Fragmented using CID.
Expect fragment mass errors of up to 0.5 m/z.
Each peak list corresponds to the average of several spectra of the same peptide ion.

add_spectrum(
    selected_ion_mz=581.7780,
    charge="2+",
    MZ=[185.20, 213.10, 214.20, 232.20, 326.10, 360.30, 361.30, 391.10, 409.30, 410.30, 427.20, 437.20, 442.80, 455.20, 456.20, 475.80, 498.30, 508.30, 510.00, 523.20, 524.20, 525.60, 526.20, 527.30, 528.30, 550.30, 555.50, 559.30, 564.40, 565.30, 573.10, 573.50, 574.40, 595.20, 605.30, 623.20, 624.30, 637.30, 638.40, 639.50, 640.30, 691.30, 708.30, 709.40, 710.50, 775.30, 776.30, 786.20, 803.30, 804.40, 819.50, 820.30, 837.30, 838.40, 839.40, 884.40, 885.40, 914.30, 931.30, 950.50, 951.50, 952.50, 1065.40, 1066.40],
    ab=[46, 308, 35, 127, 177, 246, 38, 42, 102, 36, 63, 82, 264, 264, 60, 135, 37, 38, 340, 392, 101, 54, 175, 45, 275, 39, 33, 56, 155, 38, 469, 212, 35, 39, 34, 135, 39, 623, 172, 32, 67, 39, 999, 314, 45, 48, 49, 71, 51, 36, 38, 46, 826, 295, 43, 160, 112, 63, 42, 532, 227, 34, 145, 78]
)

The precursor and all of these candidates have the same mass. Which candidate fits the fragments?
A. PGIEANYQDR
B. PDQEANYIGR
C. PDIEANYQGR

Choice C, PDIEANYQGR. Matching b and y ions: 1 for A, 7 for B and 16 for C.

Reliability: almost certain
Ions assigned: 232.20 is y2, 360.30 is y3, 523.20 is y4, 637.30 is y5, 708.30 is y6, 837.30 is y7, 950.50 is y8, 475.80 is y8 2+, 1065.40 is y9, 213.10 is b2, 326.10 is b3, 455.20 is b4, 526.20 is b5, 640.30 is b6, 803.30 is b7, 931.30 is b8, 691.30 is y6-NH3, 820.30 is y7-NH3, 437.20 is b4-H2O, 508.30 is b5-H2O, 623.20 is b6-NH3, 914.30 is b8-NH3, 185.20 is a2, 427.20 is a4, 498.30 is a5, 775.30 is a7, 573.10 is precursor-H2O 2+, 573.50 is precursor-NH3 2+, 361.30 is y3 iso1, 456.20 is b4 iso1, 524.20 is y4 iso1, 527.30 is b5 iso1, 624.30 is b6-NH3 iso1, 638.40 is y5 iso1, 709.40 is y6 iso1, 838.40 is y7 iso1, 951.50 is y8 iso1, 1066.40 is y9 iso1